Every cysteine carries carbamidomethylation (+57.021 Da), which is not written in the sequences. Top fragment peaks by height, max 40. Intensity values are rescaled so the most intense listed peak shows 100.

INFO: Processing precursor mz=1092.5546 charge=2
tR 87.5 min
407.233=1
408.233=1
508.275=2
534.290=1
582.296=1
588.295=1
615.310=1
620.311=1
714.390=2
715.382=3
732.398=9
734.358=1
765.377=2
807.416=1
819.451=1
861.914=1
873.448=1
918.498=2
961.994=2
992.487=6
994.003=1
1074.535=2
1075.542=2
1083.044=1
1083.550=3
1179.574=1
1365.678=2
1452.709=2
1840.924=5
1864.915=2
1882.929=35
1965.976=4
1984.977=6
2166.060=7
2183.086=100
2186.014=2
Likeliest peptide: VTTPYGISVSDWIEQTYPK (0.99)
Theoretical neutral mass: 2183.0787 Da; Mass error: +7.3 ppm; Explained intensity: 34%; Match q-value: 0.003; Observed mass: 2183.095 Da; Peptide ends: one end was not made by the enzyme; Order not fixed by the main ion series: V1-T2, P4-I7, D11-I13, E14-Q15, Y17-K19
Annotated peaks:
407.233: y3
508.275: y4
714.390: b7-H2O
732.398: b7
765.377: y6
918.498: b9
992.487: y17(2+)
1083.550: p-H2O(2+)
1179.574: y9
1365.678: y11
1452.709: y12
1864.915: y16-H2O
1882.929: y16
1965.976: y17-H2O

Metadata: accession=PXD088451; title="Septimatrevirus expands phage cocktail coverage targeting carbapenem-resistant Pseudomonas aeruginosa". The proteins were cleaved with trypsin. The mass spectrometer used for acquisition was timsTOF HT.